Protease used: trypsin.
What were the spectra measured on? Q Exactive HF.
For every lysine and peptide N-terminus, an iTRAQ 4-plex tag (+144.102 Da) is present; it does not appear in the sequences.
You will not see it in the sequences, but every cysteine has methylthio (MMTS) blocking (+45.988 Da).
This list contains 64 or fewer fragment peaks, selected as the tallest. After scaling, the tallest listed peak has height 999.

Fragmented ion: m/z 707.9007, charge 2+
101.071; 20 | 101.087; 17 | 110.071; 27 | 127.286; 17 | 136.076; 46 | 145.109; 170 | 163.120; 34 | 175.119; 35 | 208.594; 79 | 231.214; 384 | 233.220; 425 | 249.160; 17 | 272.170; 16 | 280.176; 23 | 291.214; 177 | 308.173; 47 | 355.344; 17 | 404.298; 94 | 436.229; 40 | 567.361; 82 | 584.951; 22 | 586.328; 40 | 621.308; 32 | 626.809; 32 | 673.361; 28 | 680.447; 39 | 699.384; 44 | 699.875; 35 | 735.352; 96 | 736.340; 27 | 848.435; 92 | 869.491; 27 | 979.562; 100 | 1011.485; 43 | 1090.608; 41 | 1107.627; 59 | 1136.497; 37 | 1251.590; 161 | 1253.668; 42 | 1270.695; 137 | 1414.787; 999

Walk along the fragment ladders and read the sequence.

The neutral mass of the precursor (m/z 707.9007, 2+) is 1413.787 Da.

y series from the C-terminal end, starting value H2O + H+ (19.018):
y1 291.214: +272.196 = K(+144.10)
y2 404.298: +113.084 = L/I
y3 567.361: +163.063 = Y
y4 680.447: +113.086 = L/I
y 979.562: +299.115 = a gap (residues unknown)
y 1107.627: +128.065 = Q
End of the y ladder to MH+: 307.17 = Y with the terminal +144.10

With a proton (1.007) as the starting point, the b ladder from the N-terminus reads:
b1 308.173: +307.166 = Y with the terminal +144.10
b2 436.229: +128.056 = Q
b4 621.308: +185.079 = a gap, perhaps A + N, or G + Q
b5 735.352: +114.044 = N
b6 848.435: +113.083 = L/I
b7 1011.485: +163.050 = Y
From the last b ion to the whole peptide (MH+ - H2O): 385.30 = a gap, perhaps K(+144.10) + L/I

Combined: YQ[gap 185.079]NLYLK. These steps give only the mass of each gap. Any L could be I.

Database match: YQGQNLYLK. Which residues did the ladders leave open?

- GQ: calculated 185.080, observed 185.079
Whole peptide: calculated 1413.786 Da, measured 1413.787.

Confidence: 0.99
Labelled peaks:
immonium Q	101.071
immonium Y	136.076
intact tag	145.109
a1	280.176
y1	291.214
b1	308.173
y2	404.298
b2	436.229
y3	567.361
b4	621.308
y4	680.447
parent-NH3++	699.384
b5	735.352
b6	848.435
y7	979.562
b7	1011.485
y8-NH3	1090.608
y8	1107.627
parent	1414.787